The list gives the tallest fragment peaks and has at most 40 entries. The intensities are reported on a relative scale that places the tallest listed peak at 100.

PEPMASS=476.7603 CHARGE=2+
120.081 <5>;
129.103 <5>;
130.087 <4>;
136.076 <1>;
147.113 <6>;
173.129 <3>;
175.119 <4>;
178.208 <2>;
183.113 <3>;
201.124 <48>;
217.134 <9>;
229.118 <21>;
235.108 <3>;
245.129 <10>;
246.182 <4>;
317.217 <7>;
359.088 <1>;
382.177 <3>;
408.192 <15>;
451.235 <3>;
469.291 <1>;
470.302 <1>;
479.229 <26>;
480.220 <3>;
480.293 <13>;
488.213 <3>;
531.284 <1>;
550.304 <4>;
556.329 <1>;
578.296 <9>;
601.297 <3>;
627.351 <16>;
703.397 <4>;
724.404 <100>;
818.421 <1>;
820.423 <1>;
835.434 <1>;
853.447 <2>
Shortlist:
#1 VEPFYAVK (prob. 99%)
Modifications: none
Calculated monoisotopic mass: 951.5066 Da
Error: -0.5 ppm
Explained intensity: 85%
Neutral mass: 951.506 Da
Stretches of unproven order: F4-Y5
Peaks accounted for:
- immonium F, 120.081
- y1-H2O, 129.103
- y1-NH3, 130.087
- immonium Y, 136.076
- y1, 147.113
- a2, 201.124
- int(PF-CO), 217.134
- b2, 229.118
- int(YA), 235.108
- int(PF), 245.129
- y2, 246.182
- y3, 317.217
- int(FYA), 382.177
- int(PFY), 408.192
- int(PFYA), 479.229
- int(PFYAV), 578.296
- y5, 627.351
- y6, 724.404
- y7-H2O, 835.434
- y7, 853.447

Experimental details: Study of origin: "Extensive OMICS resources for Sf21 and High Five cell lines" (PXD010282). Organisms in this study: Spodoptera frugiperda and Trichoplusia ni. The sample: strain: High Five; material: cells; extract: tryptic peptides, high pH reversed-phase prefractionated; method: MaxQuant Andromeda peak list, HCD FTMS. The protease here was trypsin. Peaks come from MaxQuant's processed lists, in which most multiply charged fragments are given as 1+.